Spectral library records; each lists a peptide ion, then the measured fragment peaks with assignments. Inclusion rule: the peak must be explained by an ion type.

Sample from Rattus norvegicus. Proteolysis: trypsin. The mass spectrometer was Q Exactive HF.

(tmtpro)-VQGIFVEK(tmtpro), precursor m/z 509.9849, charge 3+
120.081 : 74 = imm(F)
201.123 : 4 = internal VE-CO
219.149 : 14 = internal FV-CO
226.164 : 1 = y1^2
229.118 : 3 = internal VE
247.144 : 3 = internal FV
305.214 : 9 = cleaved tag
376.288 : 6 = a1
404.283 : 22 = b1
451.320 : 46 = y1
504.347 : 2 = a2
532.342 : 26 = b2
561.370 : 2 = a3
562.351 : 14 = y2-H2O
572.336 : 1 = b3-NH3
580.363 : 60 = y2
589.363 : 100 = b3
674.452 : 25 = a4
679.431 : 23 = y3
702.447 : 68 = b4
821.520 : 5 = a5
826.499 : 13 = y4
849.515 : 28 = b5
ID confidence: confident